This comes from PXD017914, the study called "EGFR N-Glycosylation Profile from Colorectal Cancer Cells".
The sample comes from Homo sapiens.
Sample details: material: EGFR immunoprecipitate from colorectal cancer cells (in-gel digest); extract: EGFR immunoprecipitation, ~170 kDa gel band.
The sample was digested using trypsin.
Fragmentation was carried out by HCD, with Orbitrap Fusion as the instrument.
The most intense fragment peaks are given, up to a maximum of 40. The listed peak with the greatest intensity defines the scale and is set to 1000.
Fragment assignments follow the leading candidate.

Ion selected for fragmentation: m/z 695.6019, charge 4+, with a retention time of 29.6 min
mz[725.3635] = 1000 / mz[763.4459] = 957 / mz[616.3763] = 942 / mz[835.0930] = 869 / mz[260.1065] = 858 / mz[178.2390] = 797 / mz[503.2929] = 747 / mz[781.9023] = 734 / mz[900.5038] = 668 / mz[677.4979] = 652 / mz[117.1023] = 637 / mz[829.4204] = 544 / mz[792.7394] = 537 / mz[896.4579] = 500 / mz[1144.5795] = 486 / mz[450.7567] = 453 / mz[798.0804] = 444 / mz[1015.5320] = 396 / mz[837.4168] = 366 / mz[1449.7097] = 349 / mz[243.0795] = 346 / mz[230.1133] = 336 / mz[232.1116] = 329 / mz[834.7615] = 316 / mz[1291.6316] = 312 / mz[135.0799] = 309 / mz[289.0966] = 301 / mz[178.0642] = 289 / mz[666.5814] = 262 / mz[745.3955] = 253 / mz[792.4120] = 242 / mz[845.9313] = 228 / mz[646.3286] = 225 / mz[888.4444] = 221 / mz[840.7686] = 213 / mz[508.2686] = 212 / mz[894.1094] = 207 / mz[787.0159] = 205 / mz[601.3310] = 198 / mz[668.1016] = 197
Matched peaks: 230.1133 is TQ internal, 232.1116 is a2, 260.1065 is b2, 289.0966 is C[Carbamidomethyl]Q internal, 450.7567 is y7 2+, 503.2929 is y4, 508.2686 is y8 2+, 616.3763 is y5, 646.3286 is y10 2+, 725.3635 is y12 2+, 745.3955 is y19 3+, 763.4459 is y6, 781.9023 is y13 2+, 798.0804 is y21 3+, 837.4168 is y14-NH3 2+, 840.7686 is y22 3+, 845.9313 is y14 2+, 894.1094 is y23 3+, 896.4579 is y15 2+, 900.5038 is y7, 1015.5320 is y8, 1144.5795 is y9, 1291.6316 is y10, 1449.7097 is y12
What it could be:
#1 VC[Carbamidomethyl]QGTSNKLTQLGTFEDHFLSLQR (prob. 0.99)
Molecular formula: C120H191N35O39S | Share of listed intensity explained: 63% | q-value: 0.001 | Protein's organism: Homo sapiens | Order not fixed by the main ion series: G4-T5, S6-L9, G13-T14, S21-R24